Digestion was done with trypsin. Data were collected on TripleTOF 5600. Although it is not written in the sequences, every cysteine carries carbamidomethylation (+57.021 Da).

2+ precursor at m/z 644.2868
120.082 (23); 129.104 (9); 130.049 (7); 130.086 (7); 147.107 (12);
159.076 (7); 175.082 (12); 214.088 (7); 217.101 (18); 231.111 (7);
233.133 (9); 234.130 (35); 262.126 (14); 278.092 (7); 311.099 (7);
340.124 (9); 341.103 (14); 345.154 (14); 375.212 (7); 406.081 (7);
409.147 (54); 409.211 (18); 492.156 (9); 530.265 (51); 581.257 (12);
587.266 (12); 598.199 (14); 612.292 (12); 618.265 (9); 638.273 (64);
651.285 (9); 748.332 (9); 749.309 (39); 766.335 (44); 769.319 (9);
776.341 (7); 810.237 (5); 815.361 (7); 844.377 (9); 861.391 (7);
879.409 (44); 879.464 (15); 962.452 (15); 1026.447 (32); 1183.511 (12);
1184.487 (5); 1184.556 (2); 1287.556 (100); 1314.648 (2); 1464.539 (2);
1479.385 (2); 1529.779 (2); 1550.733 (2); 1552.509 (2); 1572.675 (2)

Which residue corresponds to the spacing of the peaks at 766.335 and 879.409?
Delta = 113.074; match: leucine or isoleucine (L/I) (residue mass 113.084).

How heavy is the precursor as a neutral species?
M = (m/z − 1.00728) × 2 = 1286.559 Da.

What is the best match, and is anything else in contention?
#1 NFM[+15.9949]IQGGDFDK | very high

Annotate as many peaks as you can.
* 409.211 = y3
* 581.257 = y5
* 638.273 = y6
* 766.335 = y7
* 879.409 = y8
* 587.266 = y10++
* 409.147 = b3
* 1026.447 = b9
* 129.104 = y1-H2O
* 130.086 = y1-NH3
* 748.332 = y7-H2O
* 749.309 = y7-NH3
* 962.452 = y9-CH4SO
* 345.154 = b3-CH4SO
* 612.292 = p-CH4SO++
* 120.082 = immonium F

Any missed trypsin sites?
The peptide contains none.

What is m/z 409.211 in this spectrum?
The annotation at m/z 409.211 is y3, which stands for the last 3 residues (FDK), charge 1+.